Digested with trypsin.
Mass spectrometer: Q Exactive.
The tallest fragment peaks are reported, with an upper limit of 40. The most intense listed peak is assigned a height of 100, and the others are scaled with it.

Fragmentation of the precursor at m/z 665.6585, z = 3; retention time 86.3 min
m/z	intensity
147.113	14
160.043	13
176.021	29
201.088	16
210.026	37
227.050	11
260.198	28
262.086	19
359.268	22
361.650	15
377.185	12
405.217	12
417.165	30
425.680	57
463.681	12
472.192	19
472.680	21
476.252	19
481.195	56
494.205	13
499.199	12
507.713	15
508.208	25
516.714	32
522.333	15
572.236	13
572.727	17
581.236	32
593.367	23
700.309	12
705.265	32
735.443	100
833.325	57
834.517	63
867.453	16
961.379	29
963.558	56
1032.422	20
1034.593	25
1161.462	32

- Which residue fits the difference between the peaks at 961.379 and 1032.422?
  It works out to 71.043, which fits alanine (A) (residue mass 71.037).

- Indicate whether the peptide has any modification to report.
  Yes, as follows: carbamidomethylation on C2.

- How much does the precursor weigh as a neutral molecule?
  1993.954 Da = 3 × (m/z − 1.00728).

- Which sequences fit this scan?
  {"TC[+57.0215]GRDDQQAEVAAAYVLK": 0.99}

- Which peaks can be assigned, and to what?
  147.11 -> y1, 260.20 -> y2, 359.27 -> y3, 522.33 -> y4, 593.37 -> y5, 735.44 -> y7, 834.52 -> y8, 963.56 -> y9, 1034.59 -> y10, 867.45 -> y16^2, 262.09 -> b2, 705.27 -> b6, 833.33 -> b7, 417.17 -> b7^2, 961.38 -> b8, 481.20 -> b8^2, 1032.42 -> b9, 516.71 -> b9^2, 1161.46 -> b10, 581.24 -> b10^2, 472.19 -> b8-H2O^2, 472.68 -> b8-NH3^2, 507.71 -> b9-H2O^2, 572.24 -> b10-H2O^2, 572.73 -> b10-NH3^2, 201.09 -> internal AE, 377.19 -> internal AAAY, 405.22 -> internal AAYV

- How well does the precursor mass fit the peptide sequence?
  The theoretical value, m/z 665.6582, yields a relative error of +0.5 ppm.

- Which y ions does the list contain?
  y1, y2, y3, y4, y5, y7, y8, y9, y10 and y16.